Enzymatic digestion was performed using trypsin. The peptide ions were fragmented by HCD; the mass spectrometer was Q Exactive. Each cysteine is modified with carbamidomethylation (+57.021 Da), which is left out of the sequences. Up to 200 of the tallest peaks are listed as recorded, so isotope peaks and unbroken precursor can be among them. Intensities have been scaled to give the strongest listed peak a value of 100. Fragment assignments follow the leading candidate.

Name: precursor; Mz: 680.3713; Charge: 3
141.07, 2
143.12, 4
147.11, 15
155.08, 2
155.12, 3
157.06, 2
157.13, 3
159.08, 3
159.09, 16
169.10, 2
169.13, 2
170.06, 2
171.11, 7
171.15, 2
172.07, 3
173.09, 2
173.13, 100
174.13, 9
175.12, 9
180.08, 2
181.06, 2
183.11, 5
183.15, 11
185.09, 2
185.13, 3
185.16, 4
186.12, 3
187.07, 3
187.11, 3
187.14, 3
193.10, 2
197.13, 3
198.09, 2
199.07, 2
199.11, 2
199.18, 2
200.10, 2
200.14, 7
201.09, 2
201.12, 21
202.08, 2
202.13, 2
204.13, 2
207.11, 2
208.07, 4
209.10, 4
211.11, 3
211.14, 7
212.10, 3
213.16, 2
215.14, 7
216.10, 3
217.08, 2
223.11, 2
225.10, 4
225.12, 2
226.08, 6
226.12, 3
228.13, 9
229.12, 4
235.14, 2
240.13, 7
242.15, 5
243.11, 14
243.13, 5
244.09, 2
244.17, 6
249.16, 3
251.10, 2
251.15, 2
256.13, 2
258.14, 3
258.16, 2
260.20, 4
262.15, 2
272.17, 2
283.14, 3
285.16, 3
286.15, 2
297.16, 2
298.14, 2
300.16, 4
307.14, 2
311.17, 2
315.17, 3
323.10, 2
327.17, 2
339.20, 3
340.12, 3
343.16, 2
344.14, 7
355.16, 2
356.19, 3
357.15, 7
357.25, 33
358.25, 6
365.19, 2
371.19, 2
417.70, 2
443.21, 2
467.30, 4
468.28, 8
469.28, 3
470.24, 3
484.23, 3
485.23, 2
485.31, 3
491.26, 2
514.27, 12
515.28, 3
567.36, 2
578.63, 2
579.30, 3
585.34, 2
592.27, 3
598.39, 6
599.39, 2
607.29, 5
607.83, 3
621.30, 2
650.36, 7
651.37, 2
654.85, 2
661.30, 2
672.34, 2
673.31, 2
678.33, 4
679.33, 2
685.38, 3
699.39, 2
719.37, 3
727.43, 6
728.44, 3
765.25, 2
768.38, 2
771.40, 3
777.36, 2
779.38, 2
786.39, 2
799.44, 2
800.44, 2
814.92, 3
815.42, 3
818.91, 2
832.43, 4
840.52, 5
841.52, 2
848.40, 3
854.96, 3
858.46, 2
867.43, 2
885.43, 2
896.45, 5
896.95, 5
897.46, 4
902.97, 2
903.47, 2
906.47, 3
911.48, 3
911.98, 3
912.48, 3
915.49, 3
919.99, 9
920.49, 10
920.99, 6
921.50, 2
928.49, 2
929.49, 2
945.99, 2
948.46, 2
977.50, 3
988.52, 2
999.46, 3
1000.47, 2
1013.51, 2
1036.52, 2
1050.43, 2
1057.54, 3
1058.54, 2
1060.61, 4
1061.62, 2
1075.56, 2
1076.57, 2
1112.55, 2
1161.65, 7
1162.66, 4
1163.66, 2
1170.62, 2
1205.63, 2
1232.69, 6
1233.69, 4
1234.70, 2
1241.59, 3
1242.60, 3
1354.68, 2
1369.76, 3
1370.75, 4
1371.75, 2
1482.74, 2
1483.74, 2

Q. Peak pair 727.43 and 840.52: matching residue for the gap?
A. A difference of 113.09 is observed; it matches leucine or isoleucine (L/I), residue mass 113.08.

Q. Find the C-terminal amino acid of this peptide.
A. Residue: lysine (K).

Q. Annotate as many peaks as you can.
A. 147.11 y1; 260.20 y2; 357.25 y3; 485.31 y4; 598.39 y5; 727.43 y6; 840.52 y7; 1060.61 y9; 1161.65 y10; 1232.69 y11; 1369.76 y12; 685.38 y12²⁺; 919.99 y16²⁺; 201.12 b2; 315.17 b3; 1036.52 b10; 467.30 y4-H2O; 468.28 y4-NH3; 911.48 y16-NH3²⁺; 183.11 b2-H2O; 297.16 b3-H2O; 298.14 b3-NH3; 173.13 a2; 141.07 int(TG-H2O); 155.08 int(AT-H2O); 159.08 int(TG); 173.09 int(AT); 183.15 int(PI-CO); 200.14 int(IN-CO); 209.10 int(HA); 211.14 int(PI); 215.14 int(LE-CO); 225.12 int(LE-H2O); 226.12 int(QP); 228.13 int(IN); 242.15 int(IQ); 243.11 int(NQ); 243.13 int(LE); 251.15 int(LH); 339.20 int(IQP); 356.19 int(INQ); 357.15 int(NQN); 365.19 int(NLH); 371.19 int(EIQ); 470.24 int(INQN); 174.13 a2 iso1; 202.13 b2 iso1; 358.25 y3 iso1; 469.28 y4-NH3 iso1; 599.39 y5 iso1; 728.44 y6 iso1; 841.52 y7 iso1; 911.98 y16-NH3²⁺ iso1; 912.48 y16-NH3²⁺ iso2; 920.49 y16²⁺ iso1; 920.99 y16²⁺ iso2; 921.50 y16²⁺ iso3; 1061.62 y9 iso1; 1162.66 y10 iso1; 1163.66 y10 iso2; 1233.69 y11 iso1; 1234.70 y11 iso2

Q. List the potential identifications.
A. SINQNLHATGYLEIQPIK (very high)

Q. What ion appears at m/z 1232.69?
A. m/z 1232.69 represents y11, namely the last 11 residues (ATGYLEIQPIK), charge 1+.